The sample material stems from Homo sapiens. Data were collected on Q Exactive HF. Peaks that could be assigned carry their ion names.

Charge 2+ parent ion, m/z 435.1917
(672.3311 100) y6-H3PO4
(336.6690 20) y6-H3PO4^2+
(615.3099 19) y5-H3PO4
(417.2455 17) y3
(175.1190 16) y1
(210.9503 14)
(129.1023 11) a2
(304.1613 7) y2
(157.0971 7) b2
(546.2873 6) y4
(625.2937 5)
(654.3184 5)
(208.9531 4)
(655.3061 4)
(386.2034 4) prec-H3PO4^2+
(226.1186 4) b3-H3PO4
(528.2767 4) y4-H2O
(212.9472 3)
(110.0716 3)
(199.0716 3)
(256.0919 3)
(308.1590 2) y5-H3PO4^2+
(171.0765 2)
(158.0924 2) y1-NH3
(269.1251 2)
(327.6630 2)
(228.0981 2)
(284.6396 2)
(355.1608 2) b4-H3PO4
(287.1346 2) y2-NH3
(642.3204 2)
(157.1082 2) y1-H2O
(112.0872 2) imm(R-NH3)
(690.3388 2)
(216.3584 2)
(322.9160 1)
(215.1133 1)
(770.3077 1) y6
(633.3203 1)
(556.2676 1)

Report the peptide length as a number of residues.
Number of residues: 7.

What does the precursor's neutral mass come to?
868.369 Da; that is (m/z − 1.00728) times 2.

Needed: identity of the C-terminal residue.
Arginine, symbol R.

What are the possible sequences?
#1 VGS(+79.97)EIER	confident, 99%

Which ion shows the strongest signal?
It is y6-H3PO4 at m/z 672.3311: the last 6 residues (GSEIER), charge 1+ after loss of phosphoric acid.

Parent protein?
Heterogeneous nuclear ribonucleoprotein M (HNRNPM, P52272), residues 430 to 436.